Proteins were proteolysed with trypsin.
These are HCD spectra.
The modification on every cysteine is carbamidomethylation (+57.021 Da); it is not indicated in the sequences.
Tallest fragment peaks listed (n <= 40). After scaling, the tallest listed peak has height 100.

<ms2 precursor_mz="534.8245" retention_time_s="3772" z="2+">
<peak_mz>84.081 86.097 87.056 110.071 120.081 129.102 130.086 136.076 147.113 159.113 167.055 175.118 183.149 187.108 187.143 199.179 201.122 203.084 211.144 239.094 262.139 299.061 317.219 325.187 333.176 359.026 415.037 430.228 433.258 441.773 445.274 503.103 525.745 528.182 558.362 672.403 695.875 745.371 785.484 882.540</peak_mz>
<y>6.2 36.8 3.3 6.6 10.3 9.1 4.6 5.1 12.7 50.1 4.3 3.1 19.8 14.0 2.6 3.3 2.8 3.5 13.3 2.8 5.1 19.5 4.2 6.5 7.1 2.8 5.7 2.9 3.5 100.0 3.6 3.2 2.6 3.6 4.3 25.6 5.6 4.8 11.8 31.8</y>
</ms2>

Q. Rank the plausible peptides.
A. SVPLNIQGLK
Conf.: secure, 99%

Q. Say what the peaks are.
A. immonium K-NH3 84.081, immonium L/I 86.097, immonium N 87.056, y1-H2O 129.102, y1-NH3 130.086, y1 147.113, a2 159.113, internal-PL-CO 183.149, b2 187.108, internal-PL 211.144, y3 317.219, internal-PLN 325.187, y8-NH3²⁺ 433.258, y8²⁺ 441.773, y4 445.274, y5 558.362, y6 672.403, y7 785.484, y8 882.540

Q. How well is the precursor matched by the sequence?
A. The mass error is +0.5 ppm, as the calculated m/z is 534.8242.